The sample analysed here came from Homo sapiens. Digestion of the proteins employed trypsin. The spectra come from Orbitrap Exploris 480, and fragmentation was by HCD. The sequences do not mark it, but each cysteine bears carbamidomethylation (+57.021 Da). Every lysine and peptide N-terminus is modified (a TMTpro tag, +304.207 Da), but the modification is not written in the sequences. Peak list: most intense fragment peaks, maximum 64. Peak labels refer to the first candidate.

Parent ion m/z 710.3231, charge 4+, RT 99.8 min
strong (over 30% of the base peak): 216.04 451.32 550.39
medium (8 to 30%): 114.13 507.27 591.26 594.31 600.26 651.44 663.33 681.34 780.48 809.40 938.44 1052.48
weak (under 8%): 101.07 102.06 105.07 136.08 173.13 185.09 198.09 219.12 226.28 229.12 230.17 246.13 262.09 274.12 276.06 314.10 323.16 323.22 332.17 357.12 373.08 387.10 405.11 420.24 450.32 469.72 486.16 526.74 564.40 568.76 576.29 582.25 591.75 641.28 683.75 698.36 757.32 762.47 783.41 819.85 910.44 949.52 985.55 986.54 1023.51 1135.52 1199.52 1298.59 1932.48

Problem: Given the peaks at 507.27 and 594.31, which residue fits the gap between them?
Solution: The gap is 87.04, which matches serine (S), residue mass 87.03.

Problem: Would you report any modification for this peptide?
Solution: Yes: oxidation on M8 and phosphorylation on Y14.

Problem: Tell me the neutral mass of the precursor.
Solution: 2837.263 Da, the result of (m/z minus 1.00728) times 4.

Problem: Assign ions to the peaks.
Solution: {"imm(Q)": 101.07, "imm(E)": 102.06, "imm(Y)": 136.08, "imm(Y(ph))": 216.04, "int(VE)": 229.12, "int(CL-CO)": 246.13, "int(NM[Oxidation])": 262.09, "int(CL)": 274.12, "int(DC)": 276.06, "int(LY[Phospho])": 357.12, "int(Y[Phospho]E)": 373.08, "int(EDC-H2O)": 387.10, "int(EDC)": 405.11, "b1": 420.24, "y1": 451.32, "int(LY[Phospho]E)": 486.16, "b2": 507.27, "y2": 550.39, "b3-H2O": 576.29, "b3": 594.31, "y3": 651.44, "b4-H2O": 663.33, "b4": 681.34, "y4-H2O": 762.47, "y4": 780.48, "b5": 809.40, "a6": 910.44, "b6": 938.44, "y5": 1023.51, "b7": 1052.48, "b8-CH4SO": 1135.52, "b8": 1199.52, "b9": 1298.59}

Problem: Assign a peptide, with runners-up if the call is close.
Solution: DSSSQENM[Oxidation]VEDCLY[Phospho]ETVK (prob. 99%)

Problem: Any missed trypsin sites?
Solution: None were missed.